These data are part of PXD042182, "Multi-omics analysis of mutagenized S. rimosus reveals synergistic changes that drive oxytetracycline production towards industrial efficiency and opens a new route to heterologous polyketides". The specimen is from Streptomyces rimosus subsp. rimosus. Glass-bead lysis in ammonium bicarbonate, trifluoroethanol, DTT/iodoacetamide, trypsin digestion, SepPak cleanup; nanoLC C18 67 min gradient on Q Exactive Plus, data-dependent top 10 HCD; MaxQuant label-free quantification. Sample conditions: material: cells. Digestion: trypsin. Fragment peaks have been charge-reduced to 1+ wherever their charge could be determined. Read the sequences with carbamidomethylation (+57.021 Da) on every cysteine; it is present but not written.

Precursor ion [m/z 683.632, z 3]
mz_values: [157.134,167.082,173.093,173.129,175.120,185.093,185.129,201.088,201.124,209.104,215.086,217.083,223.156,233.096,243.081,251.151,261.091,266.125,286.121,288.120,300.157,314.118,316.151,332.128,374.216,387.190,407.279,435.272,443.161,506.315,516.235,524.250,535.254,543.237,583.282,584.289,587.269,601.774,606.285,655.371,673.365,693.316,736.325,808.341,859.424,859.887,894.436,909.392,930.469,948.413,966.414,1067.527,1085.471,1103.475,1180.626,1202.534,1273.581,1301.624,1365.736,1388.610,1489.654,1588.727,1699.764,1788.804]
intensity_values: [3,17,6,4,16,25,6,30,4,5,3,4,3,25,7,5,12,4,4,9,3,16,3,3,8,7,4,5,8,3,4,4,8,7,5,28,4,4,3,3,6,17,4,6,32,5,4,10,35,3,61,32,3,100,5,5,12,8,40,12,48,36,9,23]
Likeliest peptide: EMAEVTDAVHGTDSASSADR 0.99
Mods: none; Elemental formula: C80H129N25O36S; Theoretical neutral mass: 2047.8753 Da; Intensity explained: 63%; Protein match: Sec-independent protein translocase protein TatB (tatB, A0ABY3YZS1); Position in protein: 97-116; Taxon: Streptomyces rimosus; Neutral mass: 2047.874 Da
Matched peaks: y1 (175.120); y5 (535.254); y6 (606.285); y7 (693.316); y8 (808.341); y9 (909.392); y10 (966.414); y11 (1103.475); y12 (1202.534); y12++ (601.774); y13 (1273.581); y14 (1388.610); y15 (1489.654); y16 (1588.727); y18 (1788.804); b2 (261.091); b3 (332.128); y10-H2O (948.413); y11-H2O (1085.471); y11-H2O++ (543.237); y15-H2O++ (736.325); y17-H2O (1699.764); b2-H2O (243.081); b3-H2O (314.118); b4-H2O (443.161); a2 (233.096); AE-CO internal (173.093); VT-CO internal (173.129); AE internal (201.088); VT internal (201.124); TD internal (217.083); TDA internal (288.120); AEV internal (300.157); VTD internal (316.151); VTDA internal (387.190)